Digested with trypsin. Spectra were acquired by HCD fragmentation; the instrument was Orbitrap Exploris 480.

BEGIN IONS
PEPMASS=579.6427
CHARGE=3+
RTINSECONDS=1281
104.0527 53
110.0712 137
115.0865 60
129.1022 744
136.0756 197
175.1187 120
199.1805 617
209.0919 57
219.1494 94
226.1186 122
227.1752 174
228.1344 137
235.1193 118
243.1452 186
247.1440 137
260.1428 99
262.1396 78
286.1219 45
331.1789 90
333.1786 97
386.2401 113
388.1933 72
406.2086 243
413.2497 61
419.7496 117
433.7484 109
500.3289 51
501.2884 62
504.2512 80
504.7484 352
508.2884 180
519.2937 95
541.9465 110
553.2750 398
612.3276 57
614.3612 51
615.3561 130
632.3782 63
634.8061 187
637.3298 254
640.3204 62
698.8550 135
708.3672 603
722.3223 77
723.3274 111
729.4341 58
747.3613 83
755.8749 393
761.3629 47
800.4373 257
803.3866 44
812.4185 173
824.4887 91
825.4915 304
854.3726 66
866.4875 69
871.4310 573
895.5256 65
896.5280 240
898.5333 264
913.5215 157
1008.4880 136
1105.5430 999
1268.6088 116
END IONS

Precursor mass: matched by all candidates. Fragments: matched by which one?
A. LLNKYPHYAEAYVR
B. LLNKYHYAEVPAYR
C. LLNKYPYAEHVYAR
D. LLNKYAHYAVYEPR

A, sequence LLNKYPHYAEAYVR. For the b and y ions, the match counts are 19 for A, 10 for B, 14 for C and 10 for D.

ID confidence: secure
Assignments: {"110.0712": "imm H", "136.0756": "imm Y", "175.1187": "y1", "199.1805": "a2", "227.1752": "b2", "228.1344": "int. LN", "235.1193": "int. PH", "243.1452": "int. NK", "406.2086": "int. NKY", "433.7484": "b7++", "504.2512": "y12+++", "504.7484": "y8++", "508.2884": "y4", "519.2937": "int. LNKY", "541.9465": "y13+++", "553.2750": "y9++", "614.3612": "b5-H2O", "615.3561": "b5-NH3", "632.3782": "b5", "634.8061": "y10++", "637.3298": "y5", "698.8550": "y11++", "708.3672": "y6", "729.4341": "b6", "747.3613": "y12-NH3++", "755.8749": "y12++", "812.4185": "y13++", "866.4875": "b7", "871.4310": "y7", "1008.4880": "y8", "1105.5430": "y9", "1268.6088": "y10"}